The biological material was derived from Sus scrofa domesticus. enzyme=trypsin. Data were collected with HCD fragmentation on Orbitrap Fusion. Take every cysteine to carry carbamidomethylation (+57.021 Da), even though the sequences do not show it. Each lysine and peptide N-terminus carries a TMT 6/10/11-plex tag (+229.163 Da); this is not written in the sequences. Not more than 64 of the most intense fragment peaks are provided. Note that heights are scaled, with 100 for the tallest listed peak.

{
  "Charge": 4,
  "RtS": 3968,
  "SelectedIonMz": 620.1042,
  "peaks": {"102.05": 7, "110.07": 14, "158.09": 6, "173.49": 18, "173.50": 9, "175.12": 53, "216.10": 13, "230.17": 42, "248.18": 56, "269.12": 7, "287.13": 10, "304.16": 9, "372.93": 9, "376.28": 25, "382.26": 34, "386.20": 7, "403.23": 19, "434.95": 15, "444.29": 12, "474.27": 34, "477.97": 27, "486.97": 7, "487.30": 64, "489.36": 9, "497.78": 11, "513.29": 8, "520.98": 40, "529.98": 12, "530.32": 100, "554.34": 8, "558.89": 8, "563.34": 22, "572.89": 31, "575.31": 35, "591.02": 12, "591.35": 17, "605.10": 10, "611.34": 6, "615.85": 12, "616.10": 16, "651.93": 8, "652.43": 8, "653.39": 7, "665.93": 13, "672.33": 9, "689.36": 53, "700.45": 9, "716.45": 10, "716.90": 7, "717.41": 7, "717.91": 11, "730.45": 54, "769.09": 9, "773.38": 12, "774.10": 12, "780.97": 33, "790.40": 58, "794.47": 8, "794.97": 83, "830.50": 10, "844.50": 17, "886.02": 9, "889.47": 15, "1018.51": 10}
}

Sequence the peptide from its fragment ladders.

Neutral precursor mass: 2476.388 Da, from m/z 620.1042 at charge 4+.

For the y series, read from the C-terminus and start from water plus a proton (19.018):
y1 175.12: +156.10 = R
y2 304.16: +129.04 = E
y3 403.23: +99.07 = V
y4 474.27: +71.04 = A
y5 575.31: +101.04 = T
y6 689.36: +114.05 = N
y7 790.40: +101.04 = T
y8 889.47: +99.07 = V
y9 1018.51: +129.04 = E
Intact peptide (MH+) less the final y ion: 1458.88 = an open gap

The steps fix [gap 1458.88]EVTNTAVER, where a mass stands for residues that they leave open.

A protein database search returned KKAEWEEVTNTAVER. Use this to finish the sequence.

1458.88 Da is (tmt)-K(tmt)K(tmt)AEWE, whose residues add up to 1458.880.
Calculated mass 2476.389 Da; observed 2476.388 Da.

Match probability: 99%
Interpreted peaks: y1 (175.12), y2 (304.16), y3 (403.23), y4 (474.27), y5 (575.31), y6 (689.36), y7 (790.40), y8 (889.47), y9 (1018.51), b4(2+) (572.89), b4(3+) (382.26), b5(2+) (665.93), b5(3+) (444.29), b6(2+) (730.45), b6(3+) (487.30), b7(2+) (794.97), b7(3+) (530.32), b8(2+) (844.50), b8(3+) (563.34), y1-NH3 (158.09), y2-NH3 (287.13), y3-NH3 (386.20), y6-NH3 (672.33), y7-NH3 (773.38), b9-H2O(2+) (886.02), p-NH3(4+) (615.85), int(TN) (216.10), Imm-E (102.05), whole tag (230.17), p-NH3(4+)+i (616.10)